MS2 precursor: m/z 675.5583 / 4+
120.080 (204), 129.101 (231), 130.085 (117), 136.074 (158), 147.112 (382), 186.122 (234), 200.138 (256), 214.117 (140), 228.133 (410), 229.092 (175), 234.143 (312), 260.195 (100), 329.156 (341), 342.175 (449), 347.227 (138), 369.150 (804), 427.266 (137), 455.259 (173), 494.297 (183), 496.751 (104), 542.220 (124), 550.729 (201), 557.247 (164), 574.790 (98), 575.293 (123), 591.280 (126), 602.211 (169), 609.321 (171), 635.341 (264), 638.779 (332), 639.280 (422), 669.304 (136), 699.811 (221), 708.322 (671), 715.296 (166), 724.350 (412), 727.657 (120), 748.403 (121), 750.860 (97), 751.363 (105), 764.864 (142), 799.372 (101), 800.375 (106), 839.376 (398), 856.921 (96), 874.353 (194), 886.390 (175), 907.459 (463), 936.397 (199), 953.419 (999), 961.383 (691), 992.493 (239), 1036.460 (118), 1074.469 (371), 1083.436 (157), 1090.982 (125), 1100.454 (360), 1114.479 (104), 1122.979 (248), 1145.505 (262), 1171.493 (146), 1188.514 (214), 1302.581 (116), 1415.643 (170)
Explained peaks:
  120.080 imm(F)
  129.101 y1-H2O
  130.085 y1-NH3
  147.112 y1
  200.138 a2
  228.133 b2
  229.092 int. NN
  234.143 y2
  342.175 b3
  347.227 y3
  427.266 a4
  455.259 b4
  494.297 y4
  542.220 y9-NH3++
  550.729 y9++
  591.280 b11-H2O++
  609.321 y5
  699.811 b13-NH3++
  708.322 b13++
  724.350 y6
  764.864 b14++
  800.375 b15++
  839.376 y7
  936.397 y8-NH3
  953.419 y8
  1036.460 y9-CH4SO
  1083.436 y9-NH3
  1090.982 y20-CH4SO++
  1100.454 y9
  1114.479 y20-NH3++
  1122.979 y20++
  1171.493 y10
  1415.643 b13
Proposed sequence: INNISAEDRADTDLAM[Oxidation]NDDDFLSK (near certain, 99%)
PTMs: oxidation on M16
Calculated mass: 2698.2028 Da
Precursor error: +0.5 ppm
Share of listed intensity explained: 54%
Source protein: Transcription regulatory protein SNF2 (SNF2, P22082)
Observed mass: 2698.204 Da

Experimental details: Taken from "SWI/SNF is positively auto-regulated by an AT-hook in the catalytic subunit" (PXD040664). Species of origin: Saccharomyces cerevisiae. Recorded for this sample: material: purified SWI/SNF complex bound to nucleosomes; treatment: BS3 crosslinking; dose: 115 uM BS3; time: 2 h crosslinking. Proteins were subjected to digestion with trypsin. How were the spectra acquired? On LTQ Orbitrap Elite, using HCD.